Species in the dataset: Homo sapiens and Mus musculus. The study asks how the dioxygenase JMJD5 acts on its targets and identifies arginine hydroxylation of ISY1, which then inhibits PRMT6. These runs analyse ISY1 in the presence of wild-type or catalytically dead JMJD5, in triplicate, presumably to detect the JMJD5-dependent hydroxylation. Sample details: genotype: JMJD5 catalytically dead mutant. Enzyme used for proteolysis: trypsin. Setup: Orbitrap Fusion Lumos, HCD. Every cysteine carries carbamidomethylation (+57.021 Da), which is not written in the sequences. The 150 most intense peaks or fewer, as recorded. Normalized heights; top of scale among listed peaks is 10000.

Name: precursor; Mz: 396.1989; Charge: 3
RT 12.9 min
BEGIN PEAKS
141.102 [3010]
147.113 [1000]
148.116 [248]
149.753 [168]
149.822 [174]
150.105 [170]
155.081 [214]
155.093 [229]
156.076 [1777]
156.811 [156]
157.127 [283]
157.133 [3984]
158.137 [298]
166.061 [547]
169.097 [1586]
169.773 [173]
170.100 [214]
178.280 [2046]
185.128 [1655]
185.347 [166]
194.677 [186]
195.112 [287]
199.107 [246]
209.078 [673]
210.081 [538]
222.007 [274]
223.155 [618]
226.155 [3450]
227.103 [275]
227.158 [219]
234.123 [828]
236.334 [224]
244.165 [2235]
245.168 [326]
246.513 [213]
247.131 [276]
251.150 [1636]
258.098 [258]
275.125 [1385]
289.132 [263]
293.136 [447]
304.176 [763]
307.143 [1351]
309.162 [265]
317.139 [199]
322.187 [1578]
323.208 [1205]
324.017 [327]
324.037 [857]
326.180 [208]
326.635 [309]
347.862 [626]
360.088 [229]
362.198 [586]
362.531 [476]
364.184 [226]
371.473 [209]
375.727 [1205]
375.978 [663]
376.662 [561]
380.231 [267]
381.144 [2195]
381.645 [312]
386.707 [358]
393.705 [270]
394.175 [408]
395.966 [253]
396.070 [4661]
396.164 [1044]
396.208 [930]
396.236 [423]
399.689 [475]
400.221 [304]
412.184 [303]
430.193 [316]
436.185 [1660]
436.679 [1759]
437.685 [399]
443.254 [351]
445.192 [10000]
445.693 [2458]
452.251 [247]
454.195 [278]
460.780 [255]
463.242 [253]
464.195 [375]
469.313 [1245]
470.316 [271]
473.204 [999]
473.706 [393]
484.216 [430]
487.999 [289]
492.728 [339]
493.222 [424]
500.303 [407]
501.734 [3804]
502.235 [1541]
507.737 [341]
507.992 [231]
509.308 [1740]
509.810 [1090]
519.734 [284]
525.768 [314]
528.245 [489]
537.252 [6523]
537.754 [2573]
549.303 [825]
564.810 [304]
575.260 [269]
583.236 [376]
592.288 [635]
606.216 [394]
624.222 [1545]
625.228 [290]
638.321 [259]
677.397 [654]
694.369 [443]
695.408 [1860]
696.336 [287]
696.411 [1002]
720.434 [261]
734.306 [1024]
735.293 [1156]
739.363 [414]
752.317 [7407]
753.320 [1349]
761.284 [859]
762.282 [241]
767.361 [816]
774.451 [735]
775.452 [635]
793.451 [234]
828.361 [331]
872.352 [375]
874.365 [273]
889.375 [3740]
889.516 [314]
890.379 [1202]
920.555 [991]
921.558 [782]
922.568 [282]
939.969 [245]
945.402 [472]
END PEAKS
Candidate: IALHCRECK
Estimated confidence: 0.99
PTMs: only the fixed ones
Elemental formula: C48H83N17O14S2
Calculated mass: 1185.5747 Da
Error: +0.2 ppm
Intensity explained: 47%
Neutral mass: 1185.575 Da
Stretches of unproven order: none
Peak labels: 147.113: y1 | 307.143: y2 | 436.185: y3 | 592.288: y4 | 752.317: y5 | 376.662: y5++ | 889.375: y6 | 445.192: y6++ | 501.734: y7++ | 537.252: y8++ | 185.128: b2 | 289.132: y2-H2O | 575.260: y4-NH3 | 734.306: y5-H2O | 735.293: y5-NH3 | 872.352: y6-NH3 | 436.679: y6-NH3++ | 492.728: y7-H2O++ | 493.222: y7-NH3++ | 528.245: y8-H2O++ | 157.133: a2 | 223.155: int. LH-CO | 251.150: int. LH | 317.139: int. CR | 322.187: int. ALH | 454.195: int. HCR | 583.236: int. HCRE | 148.116: y1 M+1 | 158.137: a2 M+1 | 445.693: y6++ M+1 | 502.235: y7++ M+1 | 537.754: y8++ M+1 | 753.320: y5 M+1 | 890.379: y6 M+1